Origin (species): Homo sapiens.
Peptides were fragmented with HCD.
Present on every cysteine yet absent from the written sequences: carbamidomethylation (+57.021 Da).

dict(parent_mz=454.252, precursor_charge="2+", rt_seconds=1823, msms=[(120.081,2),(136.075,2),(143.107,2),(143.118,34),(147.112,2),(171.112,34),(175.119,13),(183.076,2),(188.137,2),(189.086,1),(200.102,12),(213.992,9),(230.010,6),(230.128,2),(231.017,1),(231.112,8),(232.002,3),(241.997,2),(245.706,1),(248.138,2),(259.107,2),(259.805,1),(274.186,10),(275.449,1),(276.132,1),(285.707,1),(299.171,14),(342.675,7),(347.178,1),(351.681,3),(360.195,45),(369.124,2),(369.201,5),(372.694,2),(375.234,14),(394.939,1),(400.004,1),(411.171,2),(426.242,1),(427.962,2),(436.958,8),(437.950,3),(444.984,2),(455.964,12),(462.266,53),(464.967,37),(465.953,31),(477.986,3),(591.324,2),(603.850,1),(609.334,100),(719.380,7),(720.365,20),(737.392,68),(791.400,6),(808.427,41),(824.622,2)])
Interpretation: VAQFSTVR
Assignment confidence: 99%
Molecular formula: C40H66N12O12 | Monoisotopic mass: 906.4923 Da | Explained intensity: 74% | Bonds covered: 7 of 7 | Protein: Gem-associated protein 2 (GEMIN2, O14893) | Location: 107-114 | Taxon: Homo sapiens | Measured neutral mass: 906.489 Da
Explained peaks: 120.081 -> imm. F; 143.118 -> a2; 171.112 -> b2; 175.119 -> y1; 189.086 -> internal ST; 200.102 -> internal AQ; 248.138 -> internal QF-CO; 274.186 -> y2; 276.132 -> internal QF; 299.171 -> b3; 360.195 -> y6-H2O++; 369.201 -> y6++; 375.234 -> y3; 462.266 -> y4; 591.324 -> y5-H2O; 609.334 -> y5; 719.380 -> y6-H2O; 720.365 -> y6-NH3; 737.392 -> y6; 791.400 -> y7-NH3; 808.427 -> y7